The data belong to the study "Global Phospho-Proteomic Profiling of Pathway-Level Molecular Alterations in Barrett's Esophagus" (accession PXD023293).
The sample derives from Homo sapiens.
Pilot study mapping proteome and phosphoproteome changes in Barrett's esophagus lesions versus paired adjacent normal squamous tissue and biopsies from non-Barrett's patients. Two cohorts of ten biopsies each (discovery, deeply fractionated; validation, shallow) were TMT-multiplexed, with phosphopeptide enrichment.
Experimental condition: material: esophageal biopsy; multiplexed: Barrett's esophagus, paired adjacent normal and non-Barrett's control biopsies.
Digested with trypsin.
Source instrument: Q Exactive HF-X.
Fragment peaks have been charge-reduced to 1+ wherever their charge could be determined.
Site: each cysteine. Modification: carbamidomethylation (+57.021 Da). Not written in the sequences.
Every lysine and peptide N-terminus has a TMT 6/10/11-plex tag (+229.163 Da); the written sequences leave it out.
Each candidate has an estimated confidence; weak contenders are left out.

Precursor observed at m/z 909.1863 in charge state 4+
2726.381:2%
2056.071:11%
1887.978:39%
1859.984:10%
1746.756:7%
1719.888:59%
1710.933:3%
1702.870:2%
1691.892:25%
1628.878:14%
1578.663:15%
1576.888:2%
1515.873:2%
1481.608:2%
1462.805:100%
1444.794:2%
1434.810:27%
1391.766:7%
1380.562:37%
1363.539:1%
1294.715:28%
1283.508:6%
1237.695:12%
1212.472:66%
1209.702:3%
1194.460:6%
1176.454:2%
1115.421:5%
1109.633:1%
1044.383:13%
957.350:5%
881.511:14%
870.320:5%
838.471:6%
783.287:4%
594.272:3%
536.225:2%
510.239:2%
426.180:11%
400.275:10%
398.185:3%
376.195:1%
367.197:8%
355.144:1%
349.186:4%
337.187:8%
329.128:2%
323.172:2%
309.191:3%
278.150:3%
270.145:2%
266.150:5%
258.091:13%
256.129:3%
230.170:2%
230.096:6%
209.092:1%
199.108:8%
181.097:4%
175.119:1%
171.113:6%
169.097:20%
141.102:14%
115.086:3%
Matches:
#1 GFSKGSSQGPAPCPAPAPTPAPASSSSCCGSGR (99%)
Modifications: only the fixed ones
Formula: C145[13C]8H243N43[15N]2O51S3
Bonds covered: 20 of 32
Observed mass: 3632.716 Da
Order not fixed by the main ion series: G1-S7, P12-C13, P14-A15, P16-A17, S27-C28, G30-G32
Peak assignments:
- 141.102: PA-28 internal
- 169.097: PA internal
- 171.113: PT-28 internal
- 175.119: y1
- 181.097: PT-18 internal
- 199.108: PT internal
- 230.096: PC-28 internal
- 230.170: cleaved tag
- 256.129: PAS internal
- 258.091: PC internal
- 266.150: PAP internal
- 270.145: APT internal
- 323.172: GPAP internal
- 329.128: APC internal
- 337.187: PAPA internal
- 355.144: PCP internal
- 367.197: PAPT internal
- 376.195: y4
- 426.180: PAPC internal
- 536.225: y5
- 594.272: PAPCPA internal
- 783.287: y7
- 870.320: y8
- 957.350: y9
- 1044.383: y10
- 1109.633: b7
- 1115.421: y11
- 1194.460: y12-18
- 1209.702: a8
- 1212.472: y12
- 1237.695: b8
- 1283.508: y13
- 1294.715: b9
- 1363.539: y14-17
- 1380.562: y14
- 1391.766: b10
- 1434.810: a11
- 1444.794: b11-18
- 1462.805: b11
- 1481.608: y15
- 1578.663: y16
- 1691.892: a13
- 1702.870: b13-17
- 1719.888: b13
- 1746.756: y18
- 1859.984: a15
- 1887.978: b15
- 2056.071: b17